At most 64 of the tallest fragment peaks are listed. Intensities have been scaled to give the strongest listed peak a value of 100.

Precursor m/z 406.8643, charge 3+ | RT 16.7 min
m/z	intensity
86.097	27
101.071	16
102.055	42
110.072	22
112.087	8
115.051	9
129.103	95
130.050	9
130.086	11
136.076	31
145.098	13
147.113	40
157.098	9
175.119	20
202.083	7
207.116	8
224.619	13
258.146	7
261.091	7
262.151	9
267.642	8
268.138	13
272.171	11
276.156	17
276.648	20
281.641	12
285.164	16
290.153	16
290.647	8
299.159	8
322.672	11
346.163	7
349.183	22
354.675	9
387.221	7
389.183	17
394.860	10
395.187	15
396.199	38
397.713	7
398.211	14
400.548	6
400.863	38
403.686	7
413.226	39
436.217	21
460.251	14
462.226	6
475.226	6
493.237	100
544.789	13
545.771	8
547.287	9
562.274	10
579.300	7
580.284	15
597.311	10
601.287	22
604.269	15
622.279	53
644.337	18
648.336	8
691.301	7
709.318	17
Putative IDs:
#1 QRQPSEGSSSR [probable]
Explained intensity: 51%
Backbone bonds with an ion: 10 of 10
Measured neutral mass: 1217.571 Da
Residues whose order the peaks leave open: none
Interpreted peaks: 175.119 -> y1, 262.151 -> y2, 349.183 -> y3, 436.217 -> y4, 493.237 -> y5, 622.279 -> y6, 709.318 -> y7, 403.686 -> y8++, 545.771 -> y10++, 285.164 -> b2, 413.226 -> b3, 207.116 -> b3++, 597.311 -> b5, 299.159 -> b5++, 475.226 -> y5-H2O, 604.269 -> y6-H2O, 691.301 -> y7-H2O, 268.138 -> b2-NH3, 396.199 -> b3-NH3, 579.300 -> b5-H2O, 580.284 -> b5-NH3, 290.153 -> b5-H2O++, 290.647 -> b5-NH3++, 354.675 -> b6-H2O++, 101.071 -> a1, 400.863 -> parent-H2O+++, 102.055 -> imm. E, 112.087 -> imm. R-NH3

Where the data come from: The analysed material came from Homo sapiens. Sample details: material: glioblastoma cell line cells. The fragments were produced by HCD.